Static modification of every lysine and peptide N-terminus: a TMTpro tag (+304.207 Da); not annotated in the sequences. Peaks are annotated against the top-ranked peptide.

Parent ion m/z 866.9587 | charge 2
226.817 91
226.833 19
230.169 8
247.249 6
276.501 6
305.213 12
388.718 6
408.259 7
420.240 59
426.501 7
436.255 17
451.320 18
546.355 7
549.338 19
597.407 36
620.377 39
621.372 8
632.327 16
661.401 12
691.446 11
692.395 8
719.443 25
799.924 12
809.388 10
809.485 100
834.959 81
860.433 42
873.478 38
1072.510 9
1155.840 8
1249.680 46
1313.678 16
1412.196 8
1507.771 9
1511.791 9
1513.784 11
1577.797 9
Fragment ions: cleaved tag at 305.213 | y6++ at 388.718 | b1 at 420.240 | y5-CH4SO at 597.407 | b3 at 632.327 | y5 at 661.401 | y7-CH4SO at 809.485 | p-CH4SO++ at 834.959 | b5 at 860.433 | y7 at 873.478 | b7 at 1072.510 | y11-CH4SO at 1249.680 | y11 at 1313.678
Rank 1: DPDLDPDLLM(ox)LR [good, 90%]
Modifications: oxidation on M10 | Elemental formula: C69[13C]7H126N16[15N]2O25S | Calculated monoisotopic mass: 1731.9038 Da | Error: -0.5 ppm | Backbone bonds with an ion: 5 of 11 | Source protein: Uncharacterized protein (Bd0857, Q6MPJ6) | Location: 183-194 | Taxon: Bdellovibrio bacteriovorus | Order not shown by the fragments: P2-D3, L4-D5, L8-R12

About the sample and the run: In terms of species, the sample is from Bdellovibrio bacteriovorus HD100. Recorded for this sample: strain: HD100 and K-12 MG1655; material: cell pellet; genotype: wild type; medium: Ca/HEPES buffer. Cleavage enzyme: trypsin. Data were collected on Orbitrap Fusion Lumos.